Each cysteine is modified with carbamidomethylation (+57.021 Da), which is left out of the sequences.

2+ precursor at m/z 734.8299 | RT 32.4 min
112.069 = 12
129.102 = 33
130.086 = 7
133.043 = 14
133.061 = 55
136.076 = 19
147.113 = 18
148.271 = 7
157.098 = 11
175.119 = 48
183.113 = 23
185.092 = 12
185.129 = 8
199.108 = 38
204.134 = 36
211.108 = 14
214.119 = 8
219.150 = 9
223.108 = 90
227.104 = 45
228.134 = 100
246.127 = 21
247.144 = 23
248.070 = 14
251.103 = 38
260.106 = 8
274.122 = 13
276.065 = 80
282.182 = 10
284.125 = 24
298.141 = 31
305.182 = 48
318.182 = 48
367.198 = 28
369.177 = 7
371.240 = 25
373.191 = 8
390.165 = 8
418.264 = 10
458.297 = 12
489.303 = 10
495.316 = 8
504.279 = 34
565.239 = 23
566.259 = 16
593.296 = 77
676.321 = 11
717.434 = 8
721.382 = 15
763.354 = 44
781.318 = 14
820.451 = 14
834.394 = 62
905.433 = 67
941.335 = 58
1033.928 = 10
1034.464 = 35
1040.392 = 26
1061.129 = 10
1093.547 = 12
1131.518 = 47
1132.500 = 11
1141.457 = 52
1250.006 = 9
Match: SYSPEAASGDLTDR
Chance of being right: 99%
PTMs: none
Mass error: -1.7 ppm
Cleavages seen: 9 of 13
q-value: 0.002
Protein match: UPF0597 protein TPE_1429 (TPE_1429, S6A8J2)
Neutral mass: 1467.645 Da
Marked peaks:
mz,ion
175.119,y1
504.279,y4
676.321,y6
763.354,y7
834.394,y8
905.433,y9
1034.464,y10
1131.518,y11
566.259,y11²⁺
251.103,b2
223.108,a2
298.141,internal PEA
369.177,internal PEAA
136.076,Imm-Y

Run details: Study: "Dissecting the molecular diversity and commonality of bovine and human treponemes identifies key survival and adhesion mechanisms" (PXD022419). Recorded for this sample: organism: Treponema pedis; material: cell pellet. Protein cleavage by trypsin. Acquired on Q Exactive.